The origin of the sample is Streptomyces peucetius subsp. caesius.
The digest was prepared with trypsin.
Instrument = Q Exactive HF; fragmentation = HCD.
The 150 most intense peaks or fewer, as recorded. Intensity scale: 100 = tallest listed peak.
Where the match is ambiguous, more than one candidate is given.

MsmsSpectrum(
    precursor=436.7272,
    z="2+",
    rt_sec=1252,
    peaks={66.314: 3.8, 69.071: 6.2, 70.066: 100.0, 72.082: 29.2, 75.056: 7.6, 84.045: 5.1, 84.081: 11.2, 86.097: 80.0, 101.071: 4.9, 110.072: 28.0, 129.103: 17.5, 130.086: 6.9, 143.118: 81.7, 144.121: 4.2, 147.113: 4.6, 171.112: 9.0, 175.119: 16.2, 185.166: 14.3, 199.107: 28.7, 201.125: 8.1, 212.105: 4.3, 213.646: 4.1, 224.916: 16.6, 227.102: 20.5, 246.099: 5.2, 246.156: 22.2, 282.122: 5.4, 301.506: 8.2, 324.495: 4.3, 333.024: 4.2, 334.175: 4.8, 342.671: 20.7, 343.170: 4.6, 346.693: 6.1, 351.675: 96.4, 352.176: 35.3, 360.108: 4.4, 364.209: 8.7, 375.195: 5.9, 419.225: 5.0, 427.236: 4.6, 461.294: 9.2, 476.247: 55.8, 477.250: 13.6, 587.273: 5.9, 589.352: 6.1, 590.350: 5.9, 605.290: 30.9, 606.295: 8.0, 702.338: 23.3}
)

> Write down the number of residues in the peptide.
Its length is 8 residues.

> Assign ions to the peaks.
175.12 = y1 | 246.16 = y2 | 375.20 = y3 | 476.25 = y4 | 605.29 = y5 | 702.34 = y6 | 351.68 = y6 2+ | 171.11 = b2 | 587.27 = y5-H2O | 342.67 = y6-H2O 2+ | 143.12 = a2 | 199.11 = PE-CO internal | 227.10 = PE internal | 70.07 = imm P | 84.05 = imm E-H2O | 86.10 = imm L/I | 144.12 = a2 isotope | 343.17 = y6-H2O 2+ isotope | 352.18 = y6 2+ isotope | 477.25 = y4 isotope | 606.30 = y5 isotope

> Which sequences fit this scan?
1) GIPETEAR	high

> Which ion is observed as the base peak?
The signal at m/z 70.066 corresponds to imm P, namely the immonium ion of proline.

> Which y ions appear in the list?
y1, y2, y3, y4, y5 and y6.

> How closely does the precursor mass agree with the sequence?
The calculated value is m/z 436.7272, and the resulting error is -0.1 ppm.